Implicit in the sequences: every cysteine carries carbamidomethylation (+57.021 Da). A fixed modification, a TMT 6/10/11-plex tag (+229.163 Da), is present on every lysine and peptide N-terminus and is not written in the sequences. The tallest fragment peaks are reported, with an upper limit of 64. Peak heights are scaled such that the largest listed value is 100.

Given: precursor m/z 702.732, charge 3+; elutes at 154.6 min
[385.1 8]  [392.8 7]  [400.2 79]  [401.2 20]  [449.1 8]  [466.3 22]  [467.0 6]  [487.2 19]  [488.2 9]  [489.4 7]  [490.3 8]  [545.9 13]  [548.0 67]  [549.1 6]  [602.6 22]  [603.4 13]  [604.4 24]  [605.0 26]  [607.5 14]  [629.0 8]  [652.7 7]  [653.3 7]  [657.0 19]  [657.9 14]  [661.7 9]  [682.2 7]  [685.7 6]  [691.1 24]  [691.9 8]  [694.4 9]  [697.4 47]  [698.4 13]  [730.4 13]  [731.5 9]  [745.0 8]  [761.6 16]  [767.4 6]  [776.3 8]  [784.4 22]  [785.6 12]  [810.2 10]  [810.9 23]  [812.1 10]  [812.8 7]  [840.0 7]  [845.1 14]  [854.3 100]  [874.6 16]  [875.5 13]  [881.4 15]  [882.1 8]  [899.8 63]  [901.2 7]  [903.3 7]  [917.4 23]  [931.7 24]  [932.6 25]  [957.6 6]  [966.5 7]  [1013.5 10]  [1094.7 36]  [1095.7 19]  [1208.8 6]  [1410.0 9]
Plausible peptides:
- FIIGTIGYLDSPLSPGAR | very high
PTMs: only the fixed ones; Formula: C95[13C]4H157N22[15N]O27; Calculated mass: 2105.1724 Da; Intensity explained: 53%; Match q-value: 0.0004; Neutral mass: 2105.174 Da; Order not shown by the fragments: F1-I2, I3-T5, P12-L13, P15-A17
Annotated peaks: y8 2+ 392.8, y4 400.2, y4 isotope 401.2, y5 487.2, b2 490.3, b8 2+ 548.0, b9 2+ 604.4, y7 697.4, y7 isotope 698.4, b12-H2O 2+ 745.0, b5 761.6, y8-NH3 767.4, y8 784.4, y8 isotope 785.6, b13 2+ 810.9, b14-H2O 2+ 845.1, b14 2+ 854.3, b6 874.6, b7 931.7, b17-H2O 2+ 957.6, b17 2+ 966.5, b8 1094.7, b8 isotope 1095.7

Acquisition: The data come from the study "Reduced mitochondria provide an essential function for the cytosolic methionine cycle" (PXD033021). Source organism: Paratrimastix pyriformis. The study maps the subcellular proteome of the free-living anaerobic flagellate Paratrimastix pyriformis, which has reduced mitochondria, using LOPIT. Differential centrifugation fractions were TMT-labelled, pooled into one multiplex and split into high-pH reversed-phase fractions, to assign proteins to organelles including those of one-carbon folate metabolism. Recorded for this sample: material: cells; tmt channels: differential centrifugation subcellular fractions (LOPIT). The enzyme used for digestion was trypsin. Fragmentation was carried out by CID, with Orbitrap Fusion as the instrument. Fragments were measured at unit resolution, so match them within 0.5 m/z.